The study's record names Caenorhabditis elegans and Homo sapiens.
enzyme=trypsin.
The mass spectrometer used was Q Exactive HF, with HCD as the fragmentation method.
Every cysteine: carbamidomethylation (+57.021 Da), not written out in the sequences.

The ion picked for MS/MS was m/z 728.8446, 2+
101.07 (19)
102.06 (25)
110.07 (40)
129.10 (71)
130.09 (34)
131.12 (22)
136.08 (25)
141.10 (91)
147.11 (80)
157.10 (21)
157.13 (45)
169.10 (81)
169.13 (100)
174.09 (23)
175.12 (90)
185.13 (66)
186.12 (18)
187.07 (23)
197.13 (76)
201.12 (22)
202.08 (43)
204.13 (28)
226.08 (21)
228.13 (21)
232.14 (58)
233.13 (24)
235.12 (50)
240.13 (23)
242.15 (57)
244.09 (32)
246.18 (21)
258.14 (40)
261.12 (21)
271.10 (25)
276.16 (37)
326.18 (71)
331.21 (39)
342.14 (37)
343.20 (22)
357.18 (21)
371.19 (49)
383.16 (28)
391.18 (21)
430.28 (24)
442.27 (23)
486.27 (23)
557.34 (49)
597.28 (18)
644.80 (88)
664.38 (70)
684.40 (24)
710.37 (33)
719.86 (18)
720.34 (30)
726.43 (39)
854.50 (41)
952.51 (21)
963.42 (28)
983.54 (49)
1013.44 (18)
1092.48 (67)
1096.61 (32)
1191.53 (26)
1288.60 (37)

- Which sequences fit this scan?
  #1 PAPVENESEIDEK, 99%

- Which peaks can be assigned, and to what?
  [(102.06, "imm. E"), (129.10, "y1-H2O"), (130.09, "y1-NH3"), (141.10, "a2"), (147.11, "y1"), (169.10, "b2"), (258.14, "y2-H2O"), (276.16, "y2"), (391.18, "y3"), (644.80, "y11^2"), (720.34, "y6"), (963.42, "y8"), (1092.48, "y9"), (1191.53, "y10"), (1288.60, "y11")]

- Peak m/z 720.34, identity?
  Assignment for m/z 720.34: y6, i.e. the last 6 residues (SEIDEK), charge 1+.

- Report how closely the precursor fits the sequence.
  The computed m/z is 728.8437; the error is therefore +1.2 ppm.